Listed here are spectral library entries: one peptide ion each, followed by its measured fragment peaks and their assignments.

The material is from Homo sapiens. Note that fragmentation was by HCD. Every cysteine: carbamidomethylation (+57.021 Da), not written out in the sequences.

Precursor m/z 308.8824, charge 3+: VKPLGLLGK
697.466 (24) [y7]
600.413 (14) [y6]
537.344 (13)
509.349 (9)
495.334 (11) [b5]
487.328 (27) [y5]
478.307 (11) [b5-NH3]
430.306 (10) [y4]
424.259 (45)
413.285 (16) [y8^2]
404.772 (7) [y8-NH3^2]
396.264 (19) [internal KPLG]
381.253 (15) [b8-NH3^2]
367.236 (10)
353.257 (13)
349.236 (10) [y7^2]
339.242 (7) [internal KPL]
317.221 (86) [y3]
311.247 (13)
290.715 (9)
284.012 (12)
282.180 (11)
279.209 (28)
268.168 (24) [internal PLG]
266.979 (30)
239.693 (9)
213.994 (9)
211.146 (15) [b2-NH3]
205.662 (20)
204.136 (100) [y2]
187.109 (8) [y2-NH3]
186.125 (20) [y2-H2O]
183.151 (23)
171.114 (7) [internal LG]
159.114 (8) [y3^2]
147.114 (32) [y1]
143.119 (12) [internal LG-CO]
130.087 (20) [y1-NH3]
129.103 (75) [y1-H2O]
115.088 (24)
Confidence in the match: confident